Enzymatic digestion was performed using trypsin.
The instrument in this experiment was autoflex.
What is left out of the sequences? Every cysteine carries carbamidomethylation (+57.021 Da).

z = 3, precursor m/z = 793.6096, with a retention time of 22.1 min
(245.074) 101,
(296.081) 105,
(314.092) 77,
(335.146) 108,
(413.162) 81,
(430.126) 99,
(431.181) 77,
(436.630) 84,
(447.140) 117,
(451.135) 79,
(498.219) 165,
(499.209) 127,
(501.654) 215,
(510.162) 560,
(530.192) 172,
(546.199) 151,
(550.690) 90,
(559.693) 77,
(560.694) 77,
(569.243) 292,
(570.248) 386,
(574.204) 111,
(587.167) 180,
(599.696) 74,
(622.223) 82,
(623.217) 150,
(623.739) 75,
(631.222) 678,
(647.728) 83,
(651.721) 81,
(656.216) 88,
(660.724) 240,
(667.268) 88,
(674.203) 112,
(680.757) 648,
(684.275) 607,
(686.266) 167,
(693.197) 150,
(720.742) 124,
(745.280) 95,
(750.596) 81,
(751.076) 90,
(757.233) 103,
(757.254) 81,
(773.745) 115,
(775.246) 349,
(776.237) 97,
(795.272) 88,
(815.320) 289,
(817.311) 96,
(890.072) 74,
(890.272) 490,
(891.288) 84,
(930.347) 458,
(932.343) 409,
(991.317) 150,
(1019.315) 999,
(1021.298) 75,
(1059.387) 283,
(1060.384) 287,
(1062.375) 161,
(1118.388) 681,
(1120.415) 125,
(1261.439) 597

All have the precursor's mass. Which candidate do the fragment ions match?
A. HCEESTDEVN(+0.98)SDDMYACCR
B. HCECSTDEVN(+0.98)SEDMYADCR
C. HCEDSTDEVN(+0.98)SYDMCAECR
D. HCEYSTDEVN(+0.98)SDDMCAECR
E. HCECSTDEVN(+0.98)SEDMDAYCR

E, namely HCECSTDEVN(+0.98)SEDMDAYCR. Matched b and y ions: 1 for A, 19 for B, 1 for C, 1 for D and 21 for E.

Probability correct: 85%
Fragment ions:
245.074	internal DE
335.146	y_2+
436.630	b_7-H2O++
498.219	y_3+
510.162	b_8++
530.192	y_8++
550.690	b_9-H2O++
559.693	b_9++
569.243	y_4+
587.167	b_4+
622.223	y_10-H2O++
631.222	y_10++
651.721	b_11-H2O++
660.724	b_11++
674.203	b_5+
680.757	y_11++
684.275	y_5+
745.280	y_12++
757.233	b_6-H2O+
773.745	b_13-H2O++
775.246	b_6+
815.320	y_6+
890.272	b_7+
930.347	y_7+
991.317	a_8+
1019.315	b_8+
1059.387	y_8+
1060.384	y_8+ isotope
1118.388	b_9+
1261.439	y_10+